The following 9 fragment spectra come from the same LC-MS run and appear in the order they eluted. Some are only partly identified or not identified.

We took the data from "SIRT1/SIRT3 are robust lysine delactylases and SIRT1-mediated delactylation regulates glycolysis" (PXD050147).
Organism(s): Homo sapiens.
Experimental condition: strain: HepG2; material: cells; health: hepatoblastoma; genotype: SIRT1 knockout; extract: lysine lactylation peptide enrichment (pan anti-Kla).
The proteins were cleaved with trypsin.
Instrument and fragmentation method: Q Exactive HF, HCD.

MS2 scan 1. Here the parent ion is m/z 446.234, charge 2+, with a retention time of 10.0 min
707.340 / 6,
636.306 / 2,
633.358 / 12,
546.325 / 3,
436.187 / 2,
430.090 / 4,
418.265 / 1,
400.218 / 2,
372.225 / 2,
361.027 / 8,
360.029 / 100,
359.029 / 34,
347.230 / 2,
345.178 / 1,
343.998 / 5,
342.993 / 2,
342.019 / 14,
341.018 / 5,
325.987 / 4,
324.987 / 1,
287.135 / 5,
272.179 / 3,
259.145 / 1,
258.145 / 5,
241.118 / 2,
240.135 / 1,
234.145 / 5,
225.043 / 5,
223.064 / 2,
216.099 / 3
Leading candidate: ALAK(lac)C(cam)EK
Chance of being right: 0.40
Peak assignments: 707.340 = y5; 258.145 = y2-H2O; 436.187 = y3; 636.306 = y4

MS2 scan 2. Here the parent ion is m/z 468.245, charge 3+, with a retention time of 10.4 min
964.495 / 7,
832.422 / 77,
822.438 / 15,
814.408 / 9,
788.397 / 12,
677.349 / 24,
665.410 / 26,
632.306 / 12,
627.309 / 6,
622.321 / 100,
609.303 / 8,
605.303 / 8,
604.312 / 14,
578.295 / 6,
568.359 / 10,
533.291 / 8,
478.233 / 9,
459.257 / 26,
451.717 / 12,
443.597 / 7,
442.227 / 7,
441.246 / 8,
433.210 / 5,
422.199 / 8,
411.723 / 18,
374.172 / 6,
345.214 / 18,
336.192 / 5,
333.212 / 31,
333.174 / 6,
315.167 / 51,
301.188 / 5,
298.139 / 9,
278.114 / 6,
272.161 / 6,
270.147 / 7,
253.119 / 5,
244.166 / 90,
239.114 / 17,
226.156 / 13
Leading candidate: SITHSTVGSK(lac)GEK
Chance of being right: 0.40
Peak assignments: 315.167 = y3-H2O; 677.349 = y6; 533.291 = y4; 609.303 = b6-H2O; 964.495 = y9; 333.174 = y3; 627.309 = b6

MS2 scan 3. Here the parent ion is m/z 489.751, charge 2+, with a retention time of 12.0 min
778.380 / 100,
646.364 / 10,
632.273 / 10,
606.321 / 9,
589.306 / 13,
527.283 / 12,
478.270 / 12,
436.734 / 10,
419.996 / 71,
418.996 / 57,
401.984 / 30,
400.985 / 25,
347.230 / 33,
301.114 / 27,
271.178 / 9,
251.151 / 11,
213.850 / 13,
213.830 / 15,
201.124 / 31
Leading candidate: TVGDQMK(lac)K
Chance of being right: 0.70
Peak assignments: 778.380 = y6; 347.230 = y2; 201.124 = b2; 301.114 = internal-GDQ; 589.306 = y4-NH3; 478.270 = y3; 632.273 = b6

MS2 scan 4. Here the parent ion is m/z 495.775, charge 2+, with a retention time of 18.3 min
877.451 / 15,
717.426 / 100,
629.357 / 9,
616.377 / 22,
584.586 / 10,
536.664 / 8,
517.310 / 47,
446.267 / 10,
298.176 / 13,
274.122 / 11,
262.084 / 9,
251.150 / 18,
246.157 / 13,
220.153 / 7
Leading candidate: LC(cam)TVAK(lac)AR
Chance of being right: 0.90
PTMs: carbamidomethylation on C2 and lactylation on K6 | Cleavages seen: 6 of 7
Peak assignments: 717.426 = y6; 517.310 = y4; 616.377 = y5; 877.451 = y7; 246.157 = y2; 274.122 = b2; 446.267 = y3; 262.084 = internal-C(cam)T

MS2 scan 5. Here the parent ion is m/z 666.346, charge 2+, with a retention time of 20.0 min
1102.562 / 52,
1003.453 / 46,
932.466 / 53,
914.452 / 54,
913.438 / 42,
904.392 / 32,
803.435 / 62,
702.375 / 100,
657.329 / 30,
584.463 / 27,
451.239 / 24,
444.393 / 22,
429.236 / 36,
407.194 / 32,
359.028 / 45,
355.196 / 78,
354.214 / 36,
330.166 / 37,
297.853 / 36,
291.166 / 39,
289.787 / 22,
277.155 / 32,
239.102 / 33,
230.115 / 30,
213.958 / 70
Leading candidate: QTGIETPNK(lac)SGK
Chance of being right: 0.40
Peak assignments: 702.375 = y6; 803.435 = y7; 914.452 = y8-H2O; 932.466 = y8; 1102.562 = y10; 291.166 = y3; 230.115 = b2; 657.329 = p-H2O 2+

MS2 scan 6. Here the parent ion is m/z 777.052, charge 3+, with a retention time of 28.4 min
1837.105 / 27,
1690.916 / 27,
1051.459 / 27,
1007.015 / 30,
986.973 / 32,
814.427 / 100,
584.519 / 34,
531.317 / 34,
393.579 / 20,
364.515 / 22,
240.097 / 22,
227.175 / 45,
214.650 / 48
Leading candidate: ILEQEEEEEQAGKPGEPSK(lac)K with an M+2 precursor
Chance of being right: 0.40
Peak assignments: 814.427 = y7; 227.175 = b2; 531.317 = y4

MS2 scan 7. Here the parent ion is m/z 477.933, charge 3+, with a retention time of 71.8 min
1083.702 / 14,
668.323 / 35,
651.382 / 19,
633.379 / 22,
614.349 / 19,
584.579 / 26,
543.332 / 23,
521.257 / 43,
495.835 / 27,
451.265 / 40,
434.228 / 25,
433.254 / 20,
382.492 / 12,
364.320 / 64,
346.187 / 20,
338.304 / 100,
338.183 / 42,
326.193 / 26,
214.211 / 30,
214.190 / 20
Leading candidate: HK(lac)IISIFSGTEK
Chance of being right: 0.75
Peak assignments: 521.257 = y5; 338.183 = b2; 451.265 = b3; 668.323 = y6; 326.193 = b5 2+; 434.228 = y4; 633.379 = b5-H2O; 433.254 = b3-H2O; 651.382 = b5

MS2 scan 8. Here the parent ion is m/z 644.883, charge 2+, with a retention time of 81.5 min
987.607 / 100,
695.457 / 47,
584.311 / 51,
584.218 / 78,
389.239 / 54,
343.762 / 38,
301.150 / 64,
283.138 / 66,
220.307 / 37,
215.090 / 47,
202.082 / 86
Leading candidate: NSVTAK(lac)LLLEK with an M+1 precursor
Chance of being right: 0.40
Peak assignments: 987.607 = y8; 202.082 = b2; 283.138 = b3-H2O; 301.150 = b3; 389.239 = y3

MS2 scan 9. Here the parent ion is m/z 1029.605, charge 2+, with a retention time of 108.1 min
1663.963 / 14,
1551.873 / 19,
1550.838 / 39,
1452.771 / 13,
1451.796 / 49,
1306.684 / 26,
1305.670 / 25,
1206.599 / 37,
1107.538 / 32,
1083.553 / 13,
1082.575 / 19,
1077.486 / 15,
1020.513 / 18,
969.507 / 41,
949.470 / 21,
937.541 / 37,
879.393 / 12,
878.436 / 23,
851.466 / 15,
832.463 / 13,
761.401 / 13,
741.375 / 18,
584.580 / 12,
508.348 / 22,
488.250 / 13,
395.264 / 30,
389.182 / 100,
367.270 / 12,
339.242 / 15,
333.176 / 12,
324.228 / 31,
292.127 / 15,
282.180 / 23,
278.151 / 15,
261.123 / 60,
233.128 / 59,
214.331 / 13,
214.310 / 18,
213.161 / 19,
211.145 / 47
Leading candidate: ALPLIVGAQLIHADK(lac)LGEK
Chance of being right: 0.65
Peak assignments: 1451.796 = y13; 969.507 = y8; 1550.838 = y14; 937.541 = y17 2+; 324.228 = internal-LPL; 395.264 = b4; 1306.684 = y11-NH3; 282.180 = b3; 508.348 = b5; 1082.575 = y9; 1663.963 = y15; 761.401 = y6; 832.463 = y15 2+; 333.176 = y3; 367.270 = a4